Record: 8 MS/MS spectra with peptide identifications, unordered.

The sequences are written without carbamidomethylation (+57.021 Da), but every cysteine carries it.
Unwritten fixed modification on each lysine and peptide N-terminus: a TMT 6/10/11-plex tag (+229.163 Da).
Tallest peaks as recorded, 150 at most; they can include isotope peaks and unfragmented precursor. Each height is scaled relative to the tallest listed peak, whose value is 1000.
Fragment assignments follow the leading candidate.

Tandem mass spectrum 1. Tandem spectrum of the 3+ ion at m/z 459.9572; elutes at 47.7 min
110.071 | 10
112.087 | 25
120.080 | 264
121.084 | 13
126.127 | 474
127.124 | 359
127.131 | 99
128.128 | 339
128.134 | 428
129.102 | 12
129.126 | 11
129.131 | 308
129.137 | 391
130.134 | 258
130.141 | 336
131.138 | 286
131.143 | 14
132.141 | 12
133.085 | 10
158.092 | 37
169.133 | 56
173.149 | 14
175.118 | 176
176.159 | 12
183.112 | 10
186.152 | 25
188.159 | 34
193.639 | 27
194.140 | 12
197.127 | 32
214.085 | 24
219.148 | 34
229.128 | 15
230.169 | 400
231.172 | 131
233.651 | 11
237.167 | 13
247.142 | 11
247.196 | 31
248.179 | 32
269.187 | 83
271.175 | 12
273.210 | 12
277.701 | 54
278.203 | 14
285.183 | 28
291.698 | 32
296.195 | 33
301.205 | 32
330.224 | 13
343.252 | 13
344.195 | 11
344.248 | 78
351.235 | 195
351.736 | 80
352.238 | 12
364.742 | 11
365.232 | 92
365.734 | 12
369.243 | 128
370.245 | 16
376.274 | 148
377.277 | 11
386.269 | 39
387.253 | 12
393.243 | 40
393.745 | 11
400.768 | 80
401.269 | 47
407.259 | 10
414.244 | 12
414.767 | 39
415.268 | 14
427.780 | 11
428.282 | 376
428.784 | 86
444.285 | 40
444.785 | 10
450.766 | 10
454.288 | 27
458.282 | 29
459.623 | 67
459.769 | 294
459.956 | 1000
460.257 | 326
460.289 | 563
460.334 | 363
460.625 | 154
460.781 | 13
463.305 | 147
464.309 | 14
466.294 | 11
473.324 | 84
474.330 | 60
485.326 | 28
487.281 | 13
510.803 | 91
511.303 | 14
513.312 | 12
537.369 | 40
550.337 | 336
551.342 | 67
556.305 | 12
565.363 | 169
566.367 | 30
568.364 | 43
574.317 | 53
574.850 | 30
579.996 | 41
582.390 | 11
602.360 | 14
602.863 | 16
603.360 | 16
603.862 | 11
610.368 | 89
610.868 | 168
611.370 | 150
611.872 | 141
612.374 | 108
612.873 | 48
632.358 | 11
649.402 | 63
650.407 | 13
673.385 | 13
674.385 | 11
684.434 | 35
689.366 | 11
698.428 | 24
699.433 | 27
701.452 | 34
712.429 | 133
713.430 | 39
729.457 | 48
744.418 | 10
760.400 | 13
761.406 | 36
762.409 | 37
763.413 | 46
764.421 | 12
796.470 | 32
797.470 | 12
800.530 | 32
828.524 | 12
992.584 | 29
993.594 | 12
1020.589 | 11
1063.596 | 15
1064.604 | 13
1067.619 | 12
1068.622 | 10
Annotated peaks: 376.274 y1, 463.305 y2, 550.337 y3, 649.402 y4, 796.470 y5, 992.584 y7, 386.269 b1, 193.639 b1 2+, 582.390 b3, 291.698 b3 2+, 729.457 b4, 365.232 b4 2+, 828.524 b5, 414.767 b5 2+, 458.282 b6 2+, 466.294 b2-NH3, 233.651 b2-NH3 2+, 565.363 b3-NH3, 712.429 b4-NH3, 800.530 a5, 459.956 prec 3+, 344.195 int(PVF), 112.087 imm. R-NH3, 120.080 imm. F, 230.169 intact tag, 126.127 tag reporter, 127.124 tag reporter, 127.131 tag reporter, 128.128 tag reporter, 128.134 tag reporter, 129.126 tag reporter, 129.131 tag reporter, 129.137 tag reporter, 130.134 tag reporter, 130.141 tag reporter, 131.138 tag reporter, 131.143 tag reporter, 121.084 imm. F 13C, 132.141 tag reporter 13C, 194.140 b1 2+ 13C, 231.172 intact tag 13C, 365.734 b4 2+ 13C, 377.277 y1 13C, 415.268 b5 2+ 13C, 460.289 prec 3+ 13C, 460.625 prec 3+ 13C2, 464.309 y2 13C, 551.342 y3 13C, 566.367 b3-NH3 13C, 650.407 y4 13C, 713.430 b4-NH3 13C, 797.470 y5 13C, 993.594 y7 13C
Top candidate: RPVFVSSK
Confidence: confident, 99%

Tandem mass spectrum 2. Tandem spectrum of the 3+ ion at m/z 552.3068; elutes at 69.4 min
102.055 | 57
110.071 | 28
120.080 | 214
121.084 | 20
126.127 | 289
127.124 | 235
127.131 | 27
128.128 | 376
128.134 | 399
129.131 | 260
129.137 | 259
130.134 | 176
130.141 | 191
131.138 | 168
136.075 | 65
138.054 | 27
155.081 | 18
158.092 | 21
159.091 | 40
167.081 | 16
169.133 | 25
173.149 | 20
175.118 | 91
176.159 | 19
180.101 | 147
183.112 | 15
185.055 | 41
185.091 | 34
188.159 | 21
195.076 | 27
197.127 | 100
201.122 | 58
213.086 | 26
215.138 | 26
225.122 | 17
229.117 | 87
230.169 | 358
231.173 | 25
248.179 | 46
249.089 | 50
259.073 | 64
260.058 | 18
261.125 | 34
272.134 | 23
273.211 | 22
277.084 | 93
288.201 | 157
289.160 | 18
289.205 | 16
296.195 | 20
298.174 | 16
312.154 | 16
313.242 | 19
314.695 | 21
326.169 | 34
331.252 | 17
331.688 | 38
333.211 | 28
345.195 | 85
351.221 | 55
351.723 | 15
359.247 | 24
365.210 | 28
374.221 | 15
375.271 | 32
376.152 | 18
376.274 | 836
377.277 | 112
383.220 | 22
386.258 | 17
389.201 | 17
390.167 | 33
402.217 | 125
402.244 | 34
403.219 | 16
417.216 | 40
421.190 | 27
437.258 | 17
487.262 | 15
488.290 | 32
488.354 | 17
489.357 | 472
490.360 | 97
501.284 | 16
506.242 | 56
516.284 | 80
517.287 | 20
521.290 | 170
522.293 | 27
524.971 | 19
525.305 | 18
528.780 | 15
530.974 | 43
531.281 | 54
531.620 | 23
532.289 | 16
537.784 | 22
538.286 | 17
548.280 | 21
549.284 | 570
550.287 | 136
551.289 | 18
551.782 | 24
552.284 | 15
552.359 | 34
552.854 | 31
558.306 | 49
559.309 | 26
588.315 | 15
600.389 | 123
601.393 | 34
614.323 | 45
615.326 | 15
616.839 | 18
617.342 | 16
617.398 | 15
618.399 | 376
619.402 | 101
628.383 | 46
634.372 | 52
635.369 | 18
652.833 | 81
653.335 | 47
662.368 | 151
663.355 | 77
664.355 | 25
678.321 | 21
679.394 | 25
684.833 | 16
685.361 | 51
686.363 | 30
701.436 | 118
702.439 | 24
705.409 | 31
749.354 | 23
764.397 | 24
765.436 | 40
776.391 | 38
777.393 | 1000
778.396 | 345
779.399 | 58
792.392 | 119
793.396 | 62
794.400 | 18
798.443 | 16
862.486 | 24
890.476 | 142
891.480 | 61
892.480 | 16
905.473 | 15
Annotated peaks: 376.274 y1, 489.357 y2, 618.399 y3, 765.436 y4, 383.220 y4 2+, 345.195 b1, 402.217 b2, 549.284 b3, 662.368 b4, 777.393 b5, 890.476 b6, 359.247 y1-NH3, 600.389 y3-H2O, 701.436 y4-CH4SO, 351.221 y4-CH4SO 2+, 374.221 a2, 521.290 a3, 634.372 a4, 862.486 a6, 530.974 prec-CH4SO 3+, 201.122 int(ID-CO), 229.117 int(ID), 249.089 int(M[Oxidation]E-CO), 259.073 int(M[Oxidation]E-H2O), 261.125 int(LM[Oxidation]), 277.084 int(M[Oxidation]E), 376.152 int(DLM[Oxidation]), 390.167 int(LM[Oxidation]E), 102.055 imm. E, 120.080 imm. F, 230.169 intact tag, 126.127 tag reporter, 127.124 tag reporter, 127.131 tag reporter, 128.128 tag reporter, 128.134 tag reporter, 129.131 tag reporter, 129.137 tag reporter, 130.134 tag reporter, 130.141 tag reporter, 131.138 tag reporter, 121.084 imm. F 13C, 231.173 intact tag 13C, 351.723 y4-CH4SO 2+ 13C, 377.277 y1 13C, 403.219 b2 13C, 490.360 y2 13C, 522.293 a3 13C, 550.287 b3 13C, 551.289 b3 13C2, 601.393 y3-H2O 13C, 619.402 y3 13C, 702.439 y4-CH4SO 13C, 778.396 b5 13C, 779.399 b5 13C2, 891.480 b6 13C, 892.480 b6 13C2
Top candidate: DGFIDLM[Oxidation]ELK
Confidence: confident, 99%

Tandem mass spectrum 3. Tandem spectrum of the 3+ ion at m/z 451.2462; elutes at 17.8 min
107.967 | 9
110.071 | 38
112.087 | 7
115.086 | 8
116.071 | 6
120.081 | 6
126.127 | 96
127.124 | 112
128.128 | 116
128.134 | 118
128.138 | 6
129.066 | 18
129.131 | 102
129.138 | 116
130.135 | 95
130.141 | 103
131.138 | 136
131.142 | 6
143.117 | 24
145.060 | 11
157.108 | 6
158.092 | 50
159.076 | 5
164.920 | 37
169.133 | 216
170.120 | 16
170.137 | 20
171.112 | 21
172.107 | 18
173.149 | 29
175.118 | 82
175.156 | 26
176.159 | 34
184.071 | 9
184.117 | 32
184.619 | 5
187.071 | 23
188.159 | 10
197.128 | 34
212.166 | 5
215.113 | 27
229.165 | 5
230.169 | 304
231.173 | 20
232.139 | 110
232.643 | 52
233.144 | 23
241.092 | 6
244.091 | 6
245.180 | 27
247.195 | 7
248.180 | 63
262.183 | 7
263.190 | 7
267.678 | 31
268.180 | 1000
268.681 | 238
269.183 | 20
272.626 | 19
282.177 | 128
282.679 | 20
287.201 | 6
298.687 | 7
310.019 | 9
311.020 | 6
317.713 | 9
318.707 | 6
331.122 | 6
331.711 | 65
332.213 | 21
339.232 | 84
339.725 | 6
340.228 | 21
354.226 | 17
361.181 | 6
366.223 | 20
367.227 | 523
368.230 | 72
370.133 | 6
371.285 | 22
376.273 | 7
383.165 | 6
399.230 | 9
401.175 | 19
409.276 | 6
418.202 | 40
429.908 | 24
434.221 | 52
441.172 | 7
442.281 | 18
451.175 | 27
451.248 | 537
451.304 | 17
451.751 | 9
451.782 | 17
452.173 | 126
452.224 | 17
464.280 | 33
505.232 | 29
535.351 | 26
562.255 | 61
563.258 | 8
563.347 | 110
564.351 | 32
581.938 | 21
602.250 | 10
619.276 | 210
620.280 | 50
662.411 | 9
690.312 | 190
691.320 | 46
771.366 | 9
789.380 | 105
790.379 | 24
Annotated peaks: 175.118 y1, 232.139 y2, 361.181 y3, 418.202 y4, 505.232 y5, 562.255 y6, 619.276 y7, 690.312 y8, 789.380 y9, 367.227 b1, 184.117 b1 2+, 464.280 b2, 563.347 b3, 282.177 b3 2+, 662.411 b4, 331.711 b4 2+, 157.108 y1-H2O, 158.092 y1-NH3, 215.113 y2-NH3, 401.175 y4-NH3, 272.626 y6-H2O 2+, 602.250 y7-NH3, 771.366 y9-H2O, 339.232 a1, 535.351 a3, 451.248 prec 3+, 129.066 int(AG), 143.117 int(VA-CO), 145.060 int(GS), 159.076 int(GE-CO), 169.133 int(PV-CO), 171.112 int(VA), 187.071 int(GE), 197.128 int(PV), 244.091 int(GEG), 331.122 int(GSGE), 110.071 imm. H, 112.087 imm. R-NH3, 230.169 intact tag, 126.127 tag reporter, 127.124 tag reporter, 128.128 tag reporter, 128.134 tag reporter, 128.138 tag reporter, 129.131 tag reporter, 129.138 tag reporter, 130.135 tag reporter, 130.141 tag reporter, 131.138 tag reporter, 131.142 tag reporter, 170.137 int(PV-CO) 13C, 184.619 b1 2+ 13C, 231.173 intact tag 13C, 233.144 y2 13C, 282.679 b3 2+ 13C, 332.213 b4 2+ 13C, 368.230 b1 13C, 563.258 y6 13C, 564.351 b3 13C, 620.280 y7 13C, 691.320 y8 13C, 790.379 y9 13C
Top candidate: HPVVAGGSGEGR
Confidence: confident, 99%

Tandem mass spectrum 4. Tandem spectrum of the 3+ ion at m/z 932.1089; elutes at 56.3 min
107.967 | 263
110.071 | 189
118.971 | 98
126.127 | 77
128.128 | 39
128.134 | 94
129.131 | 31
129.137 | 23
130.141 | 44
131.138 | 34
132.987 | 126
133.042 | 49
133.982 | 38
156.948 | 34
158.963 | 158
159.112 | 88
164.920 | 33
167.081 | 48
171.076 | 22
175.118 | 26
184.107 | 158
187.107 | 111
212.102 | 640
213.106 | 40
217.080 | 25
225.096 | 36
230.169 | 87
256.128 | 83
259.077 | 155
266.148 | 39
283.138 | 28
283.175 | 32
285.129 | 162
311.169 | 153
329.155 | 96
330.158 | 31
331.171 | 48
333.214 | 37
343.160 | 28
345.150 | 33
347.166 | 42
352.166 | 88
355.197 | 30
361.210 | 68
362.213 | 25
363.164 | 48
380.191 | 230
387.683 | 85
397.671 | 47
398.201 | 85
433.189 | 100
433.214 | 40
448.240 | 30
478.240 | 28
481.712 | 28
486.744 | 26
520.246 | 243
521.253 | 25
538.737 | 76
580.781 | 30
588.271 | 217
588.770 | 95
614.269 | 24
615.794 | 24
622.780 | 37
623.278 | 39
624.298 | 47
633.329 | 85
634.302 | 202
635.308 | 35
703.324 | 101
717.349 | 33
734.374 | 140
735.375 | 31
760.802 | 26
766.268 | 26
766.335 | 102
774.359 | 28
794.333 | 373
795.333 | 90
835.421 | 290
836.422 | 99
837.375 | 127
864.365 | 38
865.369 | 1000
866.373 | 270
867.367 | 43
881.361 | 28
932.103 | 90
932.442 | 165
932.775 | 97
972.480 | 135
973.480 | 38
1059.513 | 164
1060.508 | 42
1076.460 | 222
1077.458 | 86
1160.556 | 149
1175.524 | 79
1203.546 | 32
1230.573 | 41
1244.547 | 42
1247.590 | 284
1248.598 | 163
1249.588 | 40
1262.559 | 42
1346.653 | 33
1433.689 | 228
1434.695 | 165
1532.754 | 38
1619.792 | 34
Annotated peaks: 175.118 y1, 433.214 y5, 520.246 y6, 633.329 y7, 734.374 y8, 835.421 y9, 972.480 y10, 486.744 y10 2+, 1059.513 y11, 1160.556 y12, 580.781 y12 2+, 1247.590 y13, 624.298 y13 2+, 1346.653 y14, 1433.689 y15, 717.349 y15 2+, 1532.754 y16, 1619.792 y17, 361.210 b1, 448.240 b2, 634.302 b4, 794.333 b5, 865.369 b6, 1076.460 b8, 1175.524 b9, 1262.559 b10, 1230.573 y13-NH3, 1244.547 b10-H2O, 333.214 a1, 766.335 a5, 837.375 a6, 932.103 prec 3+, 159.112 int(VS-CO), 184.107 int(PN-CO), 187.107 int(VS), 212.102 int(PN), 225.096 int(SH), 283.138 int(APN), 311.169 int(PNV), 398.201 int(PNVS), 110.071 imm. H, 133.042 imm. C(cam), 230.169 intact tag, 126.127 tag reporter, 128.128 tag reporter, 128.134 tag reporter, 129.131 tag reporter, 129.137 tag reporter, 130.141 tag reporter, 131.138 tag reporter, 213.106 int(PN) 13C, 362.213 b1 13C, 521.253 y6 13C, 635.308 b4 13C, 735.375 y8 13C, 795.333 b5 13C, 836.422 y9 13C, 866.373 b6 13C, 932.442 prec 3+ 13C, 932.775 prec 3+ 13C2, 973.480 y10 13C, 1060.508 y11 13C, 1077.458 b8 13C, 1248.598 y13 13C, 1434.695 y15 13C
Top candidate: MSGECAPNVSVSVSTSHTTISGGGSR
Confidence: confident, 99%

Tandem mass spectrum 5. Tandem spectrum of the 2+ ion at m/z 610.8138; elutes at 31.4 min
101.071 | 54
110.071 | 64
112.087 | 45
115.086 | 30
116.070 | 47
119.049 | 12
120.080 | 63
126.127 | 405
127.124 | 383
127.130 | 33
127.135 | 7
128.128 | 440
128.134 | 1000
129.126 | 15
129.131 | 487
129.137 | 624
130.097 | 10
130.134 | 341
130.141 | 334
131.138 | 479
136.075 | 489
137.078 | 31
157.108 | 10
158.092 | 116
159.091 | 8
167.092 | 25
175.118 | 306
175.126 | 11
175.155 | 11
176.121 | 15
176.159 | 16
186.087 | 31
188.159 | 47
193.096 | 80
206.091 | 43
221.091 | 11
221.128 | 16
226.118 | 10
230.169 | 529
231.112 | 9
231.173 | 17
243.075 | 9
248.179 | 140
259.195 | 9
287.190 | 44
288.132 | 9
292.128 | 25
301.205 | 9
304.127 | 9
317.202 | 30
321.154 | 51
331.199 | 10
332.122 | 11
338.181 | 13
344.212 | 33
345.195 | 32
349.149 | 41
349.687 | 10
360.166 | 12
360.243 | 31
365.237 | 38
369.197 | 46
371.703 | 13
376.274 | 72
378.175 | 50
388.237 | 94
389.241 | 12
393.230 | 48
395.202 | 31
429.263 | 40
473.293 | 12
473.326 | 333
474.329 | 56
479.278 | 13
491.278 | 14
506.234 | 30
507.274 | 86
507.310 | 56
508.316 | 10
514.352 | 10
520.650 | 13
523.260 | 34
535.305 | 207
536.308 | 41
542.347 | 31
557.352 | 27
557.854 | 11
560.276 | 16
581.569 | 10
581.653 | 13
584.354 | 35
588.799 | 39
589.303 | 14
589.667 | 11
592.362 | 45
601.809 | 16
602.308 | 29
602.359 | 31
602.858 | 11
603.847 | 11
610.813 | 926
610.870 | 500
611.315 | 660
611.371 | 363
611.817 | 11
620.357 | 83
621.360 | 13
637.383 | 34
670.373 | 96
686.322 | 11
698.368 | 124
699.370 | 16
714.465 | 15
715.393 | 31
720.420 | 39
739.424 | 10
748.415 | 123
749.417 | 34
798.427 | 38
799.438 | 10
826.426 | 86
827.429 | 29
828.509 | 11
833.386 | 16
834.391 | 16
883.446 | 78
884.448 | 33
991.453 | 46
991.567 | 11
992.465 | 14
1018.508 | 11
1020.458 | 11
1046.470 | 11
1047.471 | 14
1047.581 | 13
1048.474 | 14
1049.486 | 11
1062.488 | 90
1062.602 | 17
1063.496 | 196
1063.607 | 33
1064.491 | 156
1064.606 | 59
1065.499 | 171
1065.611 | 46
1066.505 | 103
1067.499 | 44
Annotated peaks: 175.118 y1, 338.181 y2, 395.202 y3, 523.260 y4, 686.322 y5, 833.386 y6, 287.190 b1, 388.237 b2, 535.305 b3, 698.368 b4, 826.426 b5, 883.446 b6, 157.108 y1-H2O, 158.092 y1-NH3, 321.154 y2-NH3, 378.175 y3-NH3, 506.234 y4-NH3, 259.195 a1, 360.243 a2, 507.310 a3, 670.373 a4, 798.427 a5, 601.809 prec-H2O 2+, 610.813 prec 2+, 349.149 int(YQG), 101.071 imm. Q, 112.087 imm. R-NH3, 120.080 imm. F, 136.075 imm. Y, 230.169 intact tag, 126.127 tag reporter, 127.124 tag reporter, 127.130 tag reporter, 127.135 tag reporter, 128.128 tag reporter, 128.134 tag reporter, 129.126 tag reporter, 129.131 tag reporter, 129.137 tag reporter, 130.134 tag reporter, 130.141 tag reporter, 131.138 tag reporter, 137.078 imm. Y 13C, 176.121 y1 13C, 231.173 intact tag 13C, 389.241 b2 13C, 508.316 a3 13C, 536.308 b3 13C, 611.315 prec 2+ 13C, 611.817 prec 2+ 13C2, 699.370 b4 13C, 799.438 a5 13C, 827.429 b5 13C, 834.391 y6 13C, 884.448 b6 13C
Top candidate: GTFYQGYR
Confidence: confident, 99%

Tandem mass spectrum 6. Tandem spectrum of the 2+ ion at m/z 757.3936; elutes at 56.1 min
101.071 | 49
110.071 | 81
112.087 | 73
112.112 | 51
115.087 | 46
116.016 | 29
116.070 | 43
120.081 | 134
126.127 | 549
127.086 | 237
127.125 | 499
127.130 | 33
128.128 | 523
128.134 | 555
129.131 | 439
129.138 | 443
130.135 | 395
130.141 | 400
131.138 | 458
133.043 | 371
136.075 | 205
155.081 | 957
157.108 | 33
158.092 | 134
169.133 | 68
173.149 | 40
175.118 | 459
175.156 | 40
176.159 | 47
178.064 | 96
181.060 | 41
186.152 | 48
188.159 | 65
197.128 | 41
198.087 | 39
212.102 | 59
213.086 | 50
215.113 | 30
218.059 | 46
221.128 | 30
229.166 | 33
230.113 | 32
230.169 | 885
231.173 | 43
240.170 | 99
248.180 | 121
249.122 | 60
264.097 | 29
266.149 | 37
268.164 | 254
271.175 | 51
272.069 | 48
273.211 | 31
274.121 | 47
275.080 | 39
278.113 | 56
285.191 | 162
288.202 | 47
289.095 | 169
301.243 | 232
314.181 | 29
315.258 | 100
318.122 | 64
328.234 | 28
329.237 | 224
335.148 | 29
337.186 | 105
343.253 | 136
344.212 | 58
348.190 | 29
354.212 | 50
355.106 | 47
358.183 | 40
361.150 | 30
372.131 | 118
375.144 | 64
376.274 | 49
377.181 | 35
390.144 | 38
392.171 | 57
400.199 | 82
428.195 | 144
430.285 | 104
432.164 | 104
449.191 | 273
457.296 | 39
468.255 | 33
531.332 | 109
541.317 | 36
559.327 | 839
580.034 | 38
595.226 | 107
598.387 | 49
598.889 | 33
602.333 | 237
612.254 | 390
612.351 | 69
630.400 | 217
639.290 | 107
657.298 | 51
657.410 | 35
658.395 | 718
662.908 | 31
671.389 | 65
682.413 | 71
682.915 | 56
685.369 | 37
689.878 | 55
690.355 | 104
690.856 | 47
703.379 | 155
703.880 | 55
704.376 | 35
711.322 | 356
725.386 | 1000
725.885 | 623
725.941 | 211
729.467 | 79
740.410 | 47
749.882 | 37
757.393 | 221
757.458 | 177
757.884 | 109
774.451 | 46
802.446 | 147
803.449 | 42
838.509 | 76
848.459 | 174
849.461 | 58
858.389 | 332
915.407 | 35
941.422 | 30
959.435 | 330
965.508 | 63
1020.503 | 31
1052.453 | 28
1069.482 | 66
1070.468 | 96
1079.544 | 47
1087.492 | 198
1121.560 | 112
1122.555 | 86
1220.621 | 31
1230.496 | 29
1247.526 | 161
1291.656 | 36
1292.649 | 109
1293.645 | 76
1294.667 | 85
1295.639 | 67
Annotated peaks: 175.118 y1, 288.202 y2, 329.237 b1, 430.285 b2, 602.333 b4, 703.379 b5, 802.446 b6, 965.508 b7, 1079.544 b8, 157.108 y1-H2O, 158.092 y1-NH3, 271.175 y2-NH3, 848.459 y7-CH4SO, 1020.503 y9-CH4SO, 1121.560 y10-CH4SO, 685.369 b5-H2O, 301.243 a1, 774.451 a6, 757.393 prec 2+, 112.087 imm. R-NH3, 136.075 imm. Y, 230.169 intact tag, 126.127 tag reporter, 127.125 tag reporter, 127.130 tag reporter, 128.128 tag reporter, 128.134 tag reporter, 129.131 tag reporter, 129.138 tag reporter, 130.135 tag reporter, 130.141 tag reporter, 131.138 tag reporter, 231.173 intact tag 13C, 704.376 b5 13C, 803.449 b6 13C, 849.461 y7-CH4SO 13C, 1122.555 y10-CH4SO 13C
Top candidate: VTGDTVYNM[Oxidation]LR
Confidence: fairly confident, 90%

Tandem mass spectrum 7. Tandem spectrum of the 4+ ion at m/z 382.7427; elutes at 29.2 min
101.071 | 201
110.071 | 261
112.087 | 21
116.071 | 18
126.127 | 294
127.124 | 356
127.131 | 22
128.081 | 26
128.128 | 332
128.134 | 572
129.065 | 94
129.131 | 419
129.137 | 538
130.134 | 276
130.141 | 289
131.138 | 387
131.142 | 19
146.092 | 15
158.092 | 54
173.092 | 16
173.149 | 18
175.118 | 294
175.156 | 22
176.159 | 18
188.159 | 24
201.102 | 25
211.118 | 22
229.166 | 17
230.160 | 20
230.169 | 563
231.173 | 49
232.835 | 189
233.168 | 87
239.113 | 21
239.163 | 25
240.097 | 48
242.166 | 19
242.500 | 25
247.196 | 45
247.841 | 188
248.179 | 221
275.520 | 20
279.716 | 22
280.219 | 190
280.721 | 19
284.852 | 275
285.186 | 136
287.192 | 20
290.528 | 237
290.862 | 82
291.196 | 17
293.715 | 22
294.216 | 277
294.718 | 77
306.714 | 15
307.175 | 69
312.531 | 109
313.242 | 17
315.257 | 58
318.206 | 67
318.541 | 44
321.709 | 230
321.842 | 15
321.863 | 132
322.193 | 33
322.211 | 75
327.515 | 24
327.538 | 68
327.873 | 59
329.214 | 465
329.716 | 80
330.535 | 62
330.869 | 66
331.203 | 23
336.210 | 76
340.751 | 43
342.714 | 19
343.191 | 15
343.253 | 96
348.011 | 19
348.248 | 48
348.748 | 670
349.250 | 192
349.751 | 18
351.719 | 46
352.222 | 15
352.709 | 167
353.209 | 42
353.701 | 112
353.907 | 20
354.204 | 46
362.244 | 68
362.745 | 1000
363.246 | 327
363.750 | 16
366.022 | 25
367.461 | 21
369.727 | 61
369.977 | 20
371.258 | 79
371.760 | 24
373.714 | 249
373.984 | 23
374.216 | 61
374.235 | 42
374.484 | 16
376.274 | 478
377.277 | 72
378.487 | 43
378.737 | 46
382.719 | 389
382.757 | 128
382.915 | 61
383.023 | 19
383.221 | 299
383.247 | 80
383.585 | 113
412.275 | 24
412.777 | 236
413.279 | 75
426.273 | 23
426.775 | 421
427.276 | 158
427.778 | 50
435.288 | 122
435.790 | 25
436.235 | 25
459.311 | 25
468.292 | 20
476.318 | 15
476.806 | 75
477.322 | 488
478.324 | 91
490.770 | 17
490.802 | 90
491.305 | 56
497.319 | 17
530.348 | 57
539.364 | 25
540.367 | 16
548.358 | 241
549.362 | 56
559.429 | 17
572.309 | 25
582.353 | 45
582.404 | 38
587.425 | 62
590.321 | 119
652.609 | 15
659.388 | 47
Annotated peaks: 376.274 y1, 477.322 y2, 239.163 y2 2+, 548.358 y3, 587.425 b1, 294.216 b1 2+, 362.745 b2 2+, 242.166 b2 3+, 426.775 b3 2+, 284.852 b3 3+, 490.802 b4 2+, 327.538 b4 3+, 459.311 y2-H2O, 230.160 y2-H2O 2+, 530.348 y3-H2O, 659.388 y4-NH3, 559.429 a1, 378.487 prec-NH3 4+, 101.071 imm. Q, 110.071 imm. H, 230.169 intact tag, 126.127 tag reporter, 127.124 tag reporter, 127.131 tag reporter, 128.128 tag reporter, 128.134 tag reporter, 129.131 tag reporter, 129.137 tag reporter, 130.134 tag reporter, 130.141 tag reporter, 131.138 tag reporter, 131.142 tag reporter, 231.173 intact tag 13C, 285.186 b3 3+ 13C, 294.718 b1 2+ 13C, 327.873 b4 3+ 13C, 363.246 b2 2+ 13C, 363.750 b2 2+ 13C2, 377.277 y1 13C, 378.737 prec-NH3 4+ 13C, 427.276 b3 2+ 13C, 427.778 b3 2+ 13C2, 478.324 y2 13C, 491.305 b4 2+ 13C, 549.362 y3 13C
Top candidate: KHQQATK
Confidence: fairly confident, 95%

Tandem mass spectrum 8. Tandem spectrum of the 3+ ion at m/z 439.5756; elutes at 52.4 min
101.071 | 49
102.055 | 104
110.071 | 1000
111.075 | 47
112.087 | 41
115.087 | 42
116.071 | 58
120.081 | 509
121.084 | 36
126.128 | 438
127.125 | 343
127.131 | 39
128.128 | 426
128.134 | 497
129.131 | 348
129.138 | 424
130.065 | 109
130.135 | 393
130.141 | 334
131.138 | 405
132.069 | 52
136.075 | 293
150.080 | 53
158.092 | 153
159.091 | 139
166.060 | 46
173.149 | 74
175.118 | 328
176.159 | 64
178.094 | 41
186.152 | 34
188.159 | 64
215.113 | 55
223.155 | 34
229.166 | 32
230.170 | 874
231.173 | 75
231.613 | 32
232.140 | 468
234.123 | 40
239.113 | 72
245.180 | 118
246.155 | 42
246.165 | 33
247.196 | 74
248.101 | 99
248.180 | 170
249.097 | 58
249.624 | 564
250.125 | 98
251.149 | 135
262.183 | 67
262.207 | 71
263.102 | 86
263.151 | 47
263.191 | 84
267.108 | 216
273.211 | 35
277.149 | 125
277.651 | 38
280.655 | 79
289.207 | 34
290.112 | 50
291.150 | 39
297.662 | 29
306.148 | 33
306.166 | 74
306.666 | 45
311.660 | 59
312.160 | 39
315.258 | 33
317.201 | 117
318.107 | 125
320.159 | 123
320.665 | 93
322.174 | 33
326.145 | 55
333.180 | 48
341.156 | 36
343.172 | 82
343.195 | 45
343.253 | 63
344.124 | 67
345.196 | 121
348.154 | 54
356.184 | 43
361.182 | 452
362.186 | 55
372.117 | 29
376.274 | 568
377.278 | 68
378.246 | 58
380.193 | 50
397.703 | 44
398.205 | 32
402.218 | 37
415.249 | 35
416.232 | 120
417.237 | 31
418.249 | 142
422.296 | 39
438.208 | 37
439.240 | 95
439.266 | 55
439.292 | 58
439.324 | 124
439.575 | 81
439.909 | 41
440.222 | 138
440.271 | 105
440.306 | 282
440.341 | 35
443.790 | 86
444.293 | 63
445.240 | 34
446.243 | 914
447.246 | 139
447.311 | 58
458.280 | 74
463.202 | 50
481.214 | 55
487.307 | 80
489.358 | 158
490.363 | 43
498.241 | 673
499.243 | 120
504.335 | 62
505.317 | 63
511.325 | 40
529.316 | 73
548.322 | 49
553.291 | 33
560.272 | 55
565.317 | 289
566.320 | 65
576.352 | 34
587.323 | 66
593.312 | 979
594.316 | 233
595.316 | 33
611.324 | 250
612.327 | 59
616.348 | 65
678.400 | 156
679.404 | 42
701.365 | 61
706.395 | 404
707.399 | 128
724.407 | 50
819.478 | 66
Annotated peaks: 175.118 y1, 232.140 y2, 361.182 y3, 498.241 y4, 249.624 y4 2+, 611.324 y5, 306.166 y5 2+, 724.407 y6, 317.201 b1, 446.243 b2, 593.312 b3, 706.395 b4, 819.478 b5, 158.092 y1-NH3, 215.113 y2-NH3, 343.172 y3-H2O, 481.214 y4-NH3, 289.207 a1, 418.249 a2, 565.317 a3, 678.400 a4, 439.575 prec 3+, 223.155 int(LH-CO), 239.113 int(HE-CO), 249.097 int(HE-H2O), 251.149 int(LH), 267.108 int(HE), 380.193 int(LHE), 102.055 imm. E, 110.071 imm. H, 112.087 imm. R-NH3, 120.081 imm. F, 230.170 intact tag, 126.128 tag reporter, 127.125 tag reporter, 127.131 tag reporter, 128.128 tag reporter, 128.134 tag reporter, 129.131 tag reporter, 129.138 tag reporter, 130.135 tag reporter, 130.141 tag reporter, 131.138 tag reporter, 111.075 imm. H 13C, 121.084 imm. F 13C, 231.173 intact tag 13C, 250.125 y4 2+ 13C, 306.666 y5 2+ 13C, 362.186 y3 13C, 439.909 prec 3+ 13C, 447.246 b2 13C, 499.243 y4 13C, 566.320 a3 13C, 594.316 b3 13C, 595.316 b3 13C2, 612.327 y5 13C, 679.404 a4 13C, 707.399 b4 13C
Top candidate: SEFLLHEGR
Confidence: confident, 99%

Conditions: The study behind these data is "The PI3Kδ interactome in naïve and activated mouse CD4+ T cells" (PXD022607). The biological material was derived from Mus musculus. Streptavidin pull-down of p110δ-AviTag or control from lysates; in-gel trypsin digestion; TMT10plex labelling; high-pH reversed-phase fractionation; nLC-MS/MS on Q Exactive Plus with HCD. Sample details: material: CD4+ T cell blasts; extract: streptavidin affinity purification; mixed: p110δ-AviTag vs control pull-down, unstimulated vs TCR-stimulated. Digestion of the proteins employed trypsin. Instrument: Q Exactive Plus (fragmentation by HCD).